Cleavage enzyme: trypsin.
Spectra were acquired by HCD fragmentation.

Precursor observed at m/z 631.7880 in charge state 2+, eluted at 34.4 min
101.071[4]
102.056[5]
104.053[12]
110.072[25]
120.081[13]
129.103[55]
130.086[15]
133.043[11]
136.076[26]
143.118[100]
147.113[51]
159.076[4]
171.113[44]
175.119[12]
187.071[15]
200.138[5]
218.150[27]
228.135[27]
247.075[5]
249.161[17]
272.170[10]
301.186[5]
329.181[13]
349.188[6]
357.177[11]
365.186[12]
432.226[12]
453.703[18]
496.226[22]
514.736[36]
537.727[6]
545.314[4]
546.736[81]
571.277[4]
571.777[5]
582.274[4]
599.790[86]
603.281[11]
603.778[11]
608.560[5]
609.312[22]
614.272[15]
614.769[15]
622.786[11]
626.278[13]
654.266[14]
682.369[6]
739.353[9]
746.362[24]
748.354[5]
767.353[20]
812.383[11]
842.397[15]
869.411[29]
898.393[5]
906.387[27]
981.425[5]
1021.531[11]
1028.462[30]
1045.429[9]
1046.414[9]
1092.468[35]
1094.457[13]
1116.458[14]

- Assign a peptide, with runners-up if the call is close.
  GLGEC(cam)HLMM(ox)AK, highly likely, 95%

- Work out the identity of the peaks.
  143.118 -> a2, 599.790 -> precursor-CH4SO^2+, 546.736 -> y9^2+, 129.103 -> y1-H2O, 147.113 -> y1, 171.113 -> b2, 514.736 -> y9-CH4SO^2+, 1092.468 -> y9, 1028.462 -> y9-CH4SO, 218.150 -> y2, 228.135 -> b3, 110.072 -> immonium H, 746.362 -> y6, 609.312 -> y5, 496.226 -> y4, 767.353 -> b7, 453.703 -> y7^2+, 842.397 -> y7-CH4SO, 130.086 -> y1-NH3, 187.071 -> internal GE, 654.266 -> b6, 1116.458 -> b10, 329.181 -> a4, 104.053 -> immonium M, 365.186 -> y3, 432.226 -> y4-CH4SO, 603.778 -> y10^2+ 13C, 357.177 -> b4, 133.043 -> immonium C(cam), 622.786 -> precursor-H2O^2+, 603.281 -> y10^2+, 1045.429 -> b9, 739.353 -> a7, 537.727 -> y9-H2O^2+, 682.369 -> y6-CH4SO, 898.393 -> b8, 301.186 -> y3-CH4SO, 102.056 -> immonium E, 981.425 -> b9-CH4SO, 571.777 -> y10-CH4SO^2+ 13C, 200.138 -> a3, 545.314 -> y5-CH4SO, 159.076 -> internal GE-CO, 571.277 -> y10-CH4SO^2+

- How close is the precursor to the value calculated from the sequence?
  Error in ppm: -0.2 (calculated m/z 631.7881).

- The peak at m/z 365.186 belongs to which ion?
  The m/z 365.186 peak is y3, meaning the last 3 residues (MAK), charge 1+.

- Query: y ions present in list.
  y1, y2, y3, y4, y5, y6, y7, y9 and y10.